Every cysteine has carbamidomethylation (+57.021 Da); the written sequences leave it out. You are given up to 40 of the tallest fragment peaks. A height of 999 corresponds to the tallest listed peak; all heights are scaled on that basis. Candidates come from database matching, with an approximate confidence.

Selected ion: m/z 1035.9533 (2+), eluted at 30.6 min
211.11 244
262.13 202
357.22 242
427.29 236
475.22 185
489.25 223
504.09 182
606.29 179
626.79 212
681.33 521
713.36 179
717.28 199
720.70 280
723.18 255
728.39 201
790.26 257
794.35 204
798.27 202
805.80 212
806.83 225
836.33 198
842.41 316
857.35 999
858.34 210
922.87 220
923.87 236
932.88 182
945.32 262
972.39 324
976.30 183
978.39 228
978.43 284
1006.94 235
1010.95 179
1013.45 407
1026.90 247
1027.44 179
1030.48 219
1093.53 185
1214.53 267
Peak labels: 713.36 is b6, 842.41 is b7, 857.35 is y6, 858.34 is y13++, 922.87 is y14++, 972.39 is y7, 1027.44 is parent-NH3++, 1214.53 is b10
Interpretation: IIEVEEEQEDPY[Phospho]LNDR
Estimated confidence: 90%
Competing matches: nothing close
PTMs: phosphorylation on Y12
Molecular formula: C85H132N21O37P
Mass error: +4.3 ppm
Explained intensity: 26%
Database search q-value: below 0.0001
Protein's organism: Homo sapiens
Measured neutral mass: 2069.892 Da

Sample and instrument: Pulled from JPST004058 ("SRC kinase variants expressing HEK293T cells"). Sample organism: Homo sapiens. Sample details: strain: HEK293T; material: cell lysate; extract: TiO2 phosphopeptide enrichment. Cleavage enzyme: trypsin.